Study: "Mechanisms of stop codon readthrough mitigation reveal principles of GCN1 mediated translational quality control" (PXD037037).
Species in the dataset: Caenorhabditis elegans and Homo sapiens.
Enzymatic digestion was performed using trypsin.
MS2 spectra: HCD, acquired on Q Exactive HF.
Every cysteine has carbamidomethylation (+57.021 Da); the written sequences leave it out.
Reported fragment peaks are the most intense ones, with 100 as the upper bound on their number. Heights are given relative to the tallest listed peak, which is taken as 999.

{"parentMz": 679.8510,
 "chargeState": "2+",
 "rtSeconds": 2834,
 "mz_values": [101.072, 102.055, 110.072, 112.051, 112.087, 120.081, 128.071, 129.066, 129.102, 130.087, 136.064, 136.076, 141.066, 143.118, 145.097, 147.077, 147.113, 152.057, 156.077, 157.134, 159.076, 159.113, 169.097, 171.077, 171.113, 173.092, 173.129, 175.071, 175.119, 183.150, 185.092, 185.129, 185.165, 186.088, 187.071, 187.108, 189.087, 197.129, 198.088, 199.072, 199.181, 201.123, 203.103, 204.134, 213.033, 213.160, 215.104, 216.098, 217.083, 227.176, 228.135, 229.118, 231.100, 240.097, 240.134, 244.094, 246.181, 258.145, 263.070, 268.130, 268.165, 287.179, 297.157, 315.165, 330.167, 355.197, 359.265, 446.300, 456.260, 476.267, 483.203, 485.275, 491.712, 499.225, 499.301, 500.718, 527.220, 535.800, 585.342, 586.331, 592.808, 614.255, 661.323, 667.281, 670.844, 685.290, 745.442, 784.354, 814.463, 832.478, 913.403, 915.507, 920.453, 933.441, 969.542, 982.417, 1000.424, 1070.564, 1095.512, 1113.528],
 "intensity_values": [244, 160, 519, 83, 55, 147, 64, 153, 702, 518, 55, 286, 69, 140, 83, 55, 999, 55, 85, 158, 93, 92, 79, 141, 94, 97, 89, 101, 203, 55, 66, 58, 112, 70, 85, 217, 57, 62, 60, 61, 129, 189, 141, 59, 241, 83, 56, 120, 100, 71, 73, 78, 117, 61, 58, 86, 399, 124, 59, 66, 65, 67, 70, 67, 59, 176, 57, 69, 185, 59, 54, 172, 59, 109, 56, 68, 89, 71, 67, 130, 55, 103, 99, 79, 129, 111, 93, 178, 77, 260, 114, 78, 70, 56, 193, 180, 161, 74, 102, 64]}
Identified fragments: {"147.113": "y1 +K", "246.181": "y2 +V", "359.265": "y3 +L", "446.300": "y4 +S", "745.442": "y7 +AVE", "832.478": "y8 +S", "969.542": "y9 +H", "485.275": "y9^2+", "1070.564": "y10 +T", "535.800": "y10^2+", "592.808": "y11^2+ +N", "175.071": "b2 +SS", "527.220": "b5 +NTH", "614.255": "b6 +S", "685.290": "b7 +A", "784.354": "b8 +V", "913.403": "b9 +E", "1000.424": "b10 +S", "500.718": "b10^2+", "1113.528": "b11 +L", "129.102": "y1-18", "130.087": "y1-17", "814.463": "y8-18", "476.267": "y9-18^2+", "667.281": "b7-18", "982.417": "b10-18", "491.712": "b10-18^2+", "1095.512": "b11-18", "147.077": "a2", "499.225": "a5", "670.844": "p-18^2+", "141.066": "int(SA-18)", "143.118": "int(AV-28)", "159.076": "int(SA)", "171.113": "int(AV)", "173.129": "int(SL-28)", "185.165": "int(LV-28)", "189.087": "int(ES-28)", "198.088": "int(NT-18)", "199.072": "int(ES-18)", "201.123": "int(SL)", "213.160": "int(LV)", "216.098": "int(NT)", "217.083": "int(ES)", "229.118": "int(VE)", "240.134": "int(SAV-18)", "258.145": "int(SAV)", "330.167": "int(ESL)", "102.055": "imm(E)", "110.072": "imm(H)"}
Peptide: SSNTHSAVESLVK
Confidence in the match: 99%
Mods: none
Molecular formula: C56H95N17O22
Calculated monoisotopic mass: 1357.6838 Da
Explained intensity: 60%
Bonds covered: 11 of 12
Protein: COP9 signalosome complex subunit 3 (csn-3, Q9N425)
Measured neutral mass: 1357.687 Da
Order not shown by the fragments: none